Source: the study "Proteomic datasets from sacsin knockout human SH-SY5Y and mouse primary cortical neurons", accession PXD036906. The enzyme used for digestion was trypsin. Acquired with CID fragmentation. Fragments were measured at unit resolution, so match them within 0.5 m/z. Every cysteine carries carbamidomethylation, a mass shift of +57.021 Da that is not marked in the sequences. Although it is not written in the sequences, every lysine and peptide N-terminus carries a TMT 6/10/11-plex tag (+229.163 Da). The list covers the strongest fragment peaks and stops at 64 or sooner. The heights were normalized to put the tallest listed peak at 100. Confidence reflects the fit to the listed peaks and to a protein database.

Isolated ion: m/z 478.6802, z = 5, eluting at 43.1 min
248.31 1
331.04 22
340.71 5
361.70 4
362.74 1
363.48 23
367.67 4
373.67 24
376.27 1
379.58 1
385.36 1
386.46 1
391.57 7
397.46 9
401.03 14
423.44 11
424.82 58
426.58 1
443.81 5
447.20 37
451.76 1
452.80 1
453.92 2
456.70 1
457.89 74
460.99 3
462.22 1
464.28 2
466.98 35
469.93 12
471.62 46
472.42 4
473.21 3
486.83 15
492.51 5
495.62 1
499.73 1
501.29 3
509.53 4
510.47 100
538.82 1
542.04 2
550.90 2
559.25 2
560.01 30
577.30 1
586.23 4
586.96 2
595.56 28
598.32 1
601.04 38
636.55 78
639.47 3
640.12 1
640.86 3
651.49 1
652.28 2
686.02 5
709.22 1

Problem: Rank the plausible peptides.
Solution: RHEAAVPPLAVSSSRPEK (very strong)

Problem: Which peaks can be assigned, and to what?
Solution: 510.47 is y7²⁺ | 636.55 is b10²⁺ | 457.89 is b11³⁺ | 424.82 is b10³⁺ | 601.04 is b9²⁺ | 447.20 is b6²⁺ | 466.98 is y6²⁺ | 560.01 is y8²⁺ | 595.56 is y9²⁺ | 486.83 is b12³⁺ or b7-H2O²⁺ | 401.03 is b9³⁺ | 423.44 is y5²⁺ | 397.46 is y9³⁺ | 686.02 is b11²⁺

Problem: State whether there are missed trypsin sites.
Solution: The chain stayed uncut after R1, which makes 1.

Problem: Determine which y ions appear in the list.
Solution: y5, y6, y7, y8 and y9.

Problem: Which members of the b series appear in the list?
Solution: b6, b9, b10 and b11.

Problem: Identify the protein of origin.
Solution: Zinc finger CCCH domain-containing protein 14 (Zc3h14, Q8BJ05), residues 109 to 126.